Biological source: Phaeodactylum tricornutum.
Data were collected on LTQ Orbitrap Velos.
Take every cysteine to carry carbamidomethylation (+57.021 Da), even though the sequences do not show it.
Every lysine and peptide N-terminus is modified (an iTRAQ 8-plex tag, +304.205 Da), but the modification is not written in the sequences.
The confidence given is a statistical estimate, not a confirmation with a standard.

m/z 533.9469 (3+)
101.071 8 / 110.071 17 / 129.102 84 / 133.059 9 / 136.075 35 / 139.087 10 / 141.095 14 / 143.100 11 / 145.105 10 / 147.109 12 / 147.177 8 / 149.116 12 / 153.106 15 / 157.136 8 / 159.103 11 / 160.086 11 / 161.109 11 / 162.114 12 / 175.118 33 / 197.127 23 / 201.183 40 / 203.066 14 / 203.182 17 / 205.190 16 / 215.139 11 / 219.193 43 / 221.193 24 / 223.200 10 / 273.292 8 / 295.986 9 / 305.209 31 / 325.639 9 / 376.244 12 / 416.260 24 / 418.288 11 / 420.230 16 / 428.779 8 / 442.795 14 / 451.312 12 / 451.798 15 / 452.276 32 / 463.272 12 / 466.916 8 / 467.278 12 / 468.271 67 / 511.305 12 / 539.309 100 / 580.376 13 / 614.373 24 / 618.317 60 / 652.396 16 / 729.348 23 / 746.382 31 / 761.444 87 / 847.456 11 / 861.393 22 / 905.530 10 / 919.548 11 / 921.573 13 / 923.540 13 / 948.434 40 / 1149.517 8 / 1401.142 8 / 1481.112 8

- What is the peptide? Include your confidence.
  1. YALSDQSDQLR (very high)

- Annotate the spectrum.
  101.07: imm. Q
136.08: imm. Y
175.12: y1
305.21: cleaved tag
416.26: y3
468.27: b1
539.31: b2
618.32: y5
652.40: b3
729.35: y6-NH3
746.38: y6
861.39: y7
948.43: y8

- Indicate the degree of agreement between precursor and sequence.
  The expected m/z is 533.9475, making the error -1.1 ppm.